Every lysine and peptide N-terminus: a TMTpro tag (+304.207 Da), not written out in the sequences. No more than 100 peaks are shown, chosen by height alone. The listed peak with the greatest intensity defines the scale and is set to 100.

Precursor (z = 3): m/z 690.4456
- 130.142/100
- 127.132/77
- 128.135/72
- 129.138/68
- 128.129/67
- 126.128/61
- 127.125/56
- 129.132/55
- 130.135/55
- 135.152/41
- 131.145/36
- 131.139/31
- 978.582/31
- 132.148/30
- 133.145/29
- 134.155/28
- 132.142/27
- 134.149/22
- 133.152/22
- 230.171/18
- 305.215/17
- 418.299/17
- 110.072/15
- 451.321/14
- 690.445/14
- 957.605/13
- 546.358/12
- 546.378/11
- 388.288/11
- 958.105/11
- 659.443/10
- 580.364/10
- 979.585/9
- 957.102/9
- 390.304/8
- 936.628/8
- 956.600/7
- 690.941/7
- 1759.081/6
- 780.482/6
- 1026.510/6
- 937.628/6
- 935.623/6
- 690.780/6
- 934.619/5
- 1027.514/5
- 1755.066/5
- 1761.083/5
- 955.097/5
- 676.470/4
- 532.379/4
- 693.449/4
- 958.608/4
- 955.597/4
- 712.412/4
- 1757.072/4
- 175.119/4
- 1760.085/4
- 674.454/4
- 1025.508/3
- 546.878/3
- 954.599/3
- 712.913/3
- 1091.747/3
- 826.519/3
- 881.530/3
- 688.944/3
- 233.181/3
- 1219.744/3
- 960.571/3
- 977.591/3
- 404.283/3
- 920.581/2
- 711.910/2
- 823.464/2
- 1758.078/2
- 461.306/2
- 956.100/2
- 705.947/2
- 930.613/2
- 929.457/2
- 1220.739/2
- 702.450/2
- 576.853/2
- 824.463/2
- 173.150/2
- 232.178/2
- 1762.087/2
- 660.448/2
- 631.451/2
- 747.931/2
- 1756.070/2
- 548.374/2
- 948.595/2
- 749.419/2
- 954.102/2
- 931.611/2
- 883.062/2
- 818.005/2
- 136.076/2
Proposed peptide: IQLKPTSIEK
Confidence in the match: confident, 99%
PTMs: only the fixed ones | Chemical formula: C76[13C]21H168N16[15N]6O25 | Calculated mass: 2068.3078 Da | Protein's organism: Mus musculus | Neutral mass: 2068.315 Da
Annotated peaks: 451.321: y1 | 580.364: y2 | 693.449: y3 | 780.482: y4 | 881.530: y5 | 978.582: y6 | 705.947: y7++ | 826.519: y9++ | 418.299: b1 | 546.358: b2 | 659.443: b3 | 1091.747: b4 | 546.378: b4++ | 960.571: y6-H2O | 818.005: y9-NH3++ | 390.304: a1 | 631.451: a3 | 690.445: precursor+++ | 674.454: internal QLK | 305.215: intact tag | 126.128: reporter ion | 127.125: reporter ion | 127.132: reporter ion | 128.129: reporter ion | 128.135: reporter ion | 129.132: reporter ion | 129.138: reporter ion | 130.135: reporter ion | 130.142: reporter ion | 131.139: reporter ion | 131.145: reporter ion | 132.142: reporter ion | 132.148: reporter ion | 133.145: reporter ion | 133.152: reporter ion | 134.149: reporter ion | 134.155: reporter ion | 135.152: reporter ion | 546.878: b4++ M+1 | 660.448: b3 M+1 | 690.780: precursor+++ M+1 | 979.585: y6 M+1

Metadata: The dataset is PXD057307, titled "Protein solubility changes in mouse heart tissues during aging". The material is from Mus musculus. Sample details: material: heart tissue; fraction: 40. The sample was digested using trypsin. Instrument: Q Exactive HF, HCD.